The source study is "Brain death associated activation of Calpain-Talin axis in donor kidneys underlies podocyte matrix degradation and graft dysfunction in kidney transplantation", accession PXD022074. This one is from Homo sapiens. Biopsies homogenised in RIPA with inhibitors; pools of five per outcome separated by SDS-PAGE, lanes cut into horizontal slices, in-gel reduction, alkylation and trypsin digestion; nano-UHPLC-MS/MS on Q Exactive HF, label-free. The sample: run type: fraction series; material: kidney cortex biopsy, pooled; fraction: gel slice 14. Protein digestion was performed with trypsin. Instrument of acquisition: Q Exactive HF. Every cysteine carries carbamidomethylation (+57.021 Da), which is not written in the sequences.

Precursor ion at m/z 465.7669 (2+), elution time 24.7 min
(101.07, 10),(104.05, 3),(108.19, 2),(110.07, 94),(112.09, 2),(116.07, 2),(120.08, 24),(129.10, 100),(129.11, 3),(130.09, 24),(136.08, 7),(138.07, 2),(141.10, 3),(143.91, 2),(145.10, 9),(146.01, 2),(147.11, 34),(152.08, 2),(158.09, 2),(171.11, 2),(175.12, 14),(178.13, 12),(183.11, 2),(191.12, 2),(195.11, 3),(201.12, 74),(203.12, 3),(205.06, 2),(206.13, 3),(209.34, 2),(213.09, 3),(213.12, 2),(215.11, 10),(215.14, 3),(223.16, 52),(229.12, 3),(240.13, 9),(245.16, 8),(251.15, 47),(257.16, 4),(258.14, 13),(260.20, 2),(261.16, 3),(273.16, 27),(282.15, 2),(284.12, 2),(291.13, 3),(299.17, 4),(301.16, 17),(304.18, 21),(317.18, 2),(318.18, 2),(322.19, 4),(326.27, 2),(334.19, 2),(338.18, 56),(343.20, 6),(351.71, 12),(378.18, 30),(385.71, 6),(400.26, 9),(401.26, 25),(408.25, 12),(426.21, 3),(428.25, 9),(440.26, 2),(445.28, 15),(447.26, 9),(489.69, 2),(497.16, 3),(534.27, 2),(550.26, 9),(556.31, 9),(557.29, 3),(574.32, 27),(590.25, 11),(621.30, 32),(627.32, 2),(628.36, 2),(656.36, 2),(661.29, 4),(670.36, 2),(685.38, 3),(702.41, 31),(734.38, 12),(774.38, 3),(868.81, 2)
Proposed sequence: AVSVAEINK
Match confidence: 90%
Other possibilities: DIKEGLQK, probability 5%
Chemical formula: C40H71N11O14 | Theoretical neutral mass: 929.5182 Da | Precursor mass error: +1.1 ppm | Matched intensity: 23% | Backbone bonds with an ion: 7 of 8 | Protein's organism: Homo sapiens
Peaks accounted for (top candidate):
| m/z | ion |
|---|---|
| 147.11 | y(1) |
| 261.16 | y(2) |
| 574.32 | y(5) |
| 171.11 | b(2) |
| 258.14 | b(3) |
| 428.25 | b(5) |
| 557.29 | b(6) |
| 670.36 | b(7) |
| 129.10 | y(1)-H2O |
| 130.09 | y(1)-NH3 |
| 556.31 | y(5)-H2O |
| 656.36 | y(6)-NH3 |
| 240.13 | b(3)-H2O |
| 400.26 | a(5) |